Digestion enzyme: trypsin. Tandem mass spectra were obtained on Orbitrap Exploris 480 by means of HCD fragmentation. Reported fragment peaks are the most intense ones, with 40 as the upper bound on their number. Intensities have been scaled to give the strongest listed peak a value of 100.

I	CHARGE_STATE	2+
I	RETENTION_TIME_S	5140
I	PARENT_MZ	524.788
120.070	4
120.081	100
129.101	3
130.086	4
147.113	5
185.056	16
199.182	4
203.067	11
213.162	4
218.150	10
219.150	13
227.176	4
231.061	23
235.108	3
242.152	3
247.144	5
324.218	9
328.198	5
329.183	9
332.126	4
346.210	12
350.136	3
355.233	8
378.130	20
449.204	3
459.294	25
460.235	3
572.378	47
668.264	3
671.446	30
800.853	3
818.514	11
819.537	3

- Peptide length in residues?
  Length: 9 residues.

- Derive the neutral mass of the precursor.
  1047.561 Da, which is the difference m/z − 1.00728 multiplied by 2.

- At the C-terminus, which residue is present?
  Lysine (K)

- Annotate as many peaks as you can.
  120.081 imm(F)
129.101 y(1)-H2O+
130.086 y(1)-NH3+
147.113 y(1)+
199.182 internal LL-CO
203.067 a(2)+
213.162 internal VL
218.150 y(2)+
219.150 internal FV-CO
227.176 internal LL
231.061 b(2)+
242.152 internal LQ
247.144 internal FV
328.198 y(3)-H2O+
329.183 y(3)-NH3+
346.210 y(3)+
350.136 a(3)+
355.233 internal LLQ
378.130 b(3)+
459.294 y(4)+
572.378 y(5)+
671.446 y(6)+
818.514 y(7)+

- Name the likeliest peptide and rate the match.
  DDFVLLQAK
ID confidence: firm, 99%